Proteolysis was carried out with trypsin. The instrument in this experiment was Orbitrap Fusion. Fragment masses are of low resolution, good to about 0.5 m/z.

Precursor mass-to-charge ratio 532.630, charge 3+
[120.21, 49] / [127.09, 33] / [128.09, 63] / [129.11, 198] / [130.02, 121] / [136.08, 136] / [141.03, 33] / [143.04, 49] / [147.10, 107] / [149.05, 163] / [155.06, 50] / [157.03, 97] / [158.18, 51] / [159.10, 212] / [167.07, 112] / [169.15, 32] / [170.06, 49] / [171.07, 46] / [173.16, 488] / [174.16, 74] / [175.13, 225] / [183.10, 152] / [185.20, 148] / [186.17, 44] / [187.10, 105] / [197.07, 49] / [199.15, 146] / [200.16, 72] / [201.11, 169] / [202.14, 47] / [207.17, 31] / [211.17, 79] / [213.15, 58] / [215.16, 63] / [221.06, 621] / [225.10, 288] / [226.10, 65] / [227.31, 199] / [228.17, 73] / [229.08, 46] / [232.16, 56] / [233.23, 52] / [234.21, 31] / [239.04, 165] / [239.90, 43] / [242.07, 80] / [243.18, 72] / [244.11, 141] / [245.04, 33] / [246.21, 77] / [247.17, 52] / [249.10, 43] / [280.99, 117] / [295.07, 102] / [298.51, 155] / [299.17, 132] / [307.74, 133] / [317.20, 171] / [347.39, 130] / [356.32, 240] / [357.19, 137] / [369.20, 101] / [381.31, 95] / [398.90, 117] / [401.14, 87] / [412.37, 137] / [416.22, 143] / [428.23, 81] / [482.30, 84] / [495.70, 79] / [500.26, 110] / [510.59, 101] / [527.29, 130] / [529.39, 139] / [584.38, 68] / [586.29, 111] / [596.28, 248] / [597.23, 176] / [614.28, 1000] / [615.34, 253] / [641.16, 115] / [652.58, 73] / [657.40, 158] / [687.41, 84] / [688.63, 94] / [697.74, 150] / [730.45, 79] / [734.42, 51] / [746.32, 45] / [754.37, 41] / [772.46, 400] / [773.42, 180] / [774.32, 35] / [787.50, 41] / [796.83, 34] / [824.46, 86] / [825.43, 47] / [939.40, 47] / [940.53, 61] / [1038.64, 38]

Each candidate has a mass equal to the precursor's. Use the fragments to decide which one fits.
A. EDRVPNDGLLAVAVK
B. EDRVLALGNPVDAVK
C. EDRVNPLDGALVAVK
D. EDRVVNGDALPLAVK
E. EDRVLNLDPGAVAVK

Answer: C

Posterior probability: 0.99
Assigned peaks:
129.11,y(1)-H2O
147.10,y(1)
159.10,y(3)(2+)
201.11,b(3)(2+)
246.21,y(2)
299.17,y(3)-H2O
307.74,b(5)(2+)
317.20,y(3)
356.32,b(6)(2+)
401.14,b(3)
416.22,y(4)
500.26,b(4)
529.39,y(5)
586.29,a(5)
596.28,b(5)-H2O
614.28,b(5)
615.34,b(5) 13C
657.40,y(7)
772.46,y(8)
773.42,y(8) 13C
824.46,b(7)
825.43,b(7) 13C
939.40,b(8)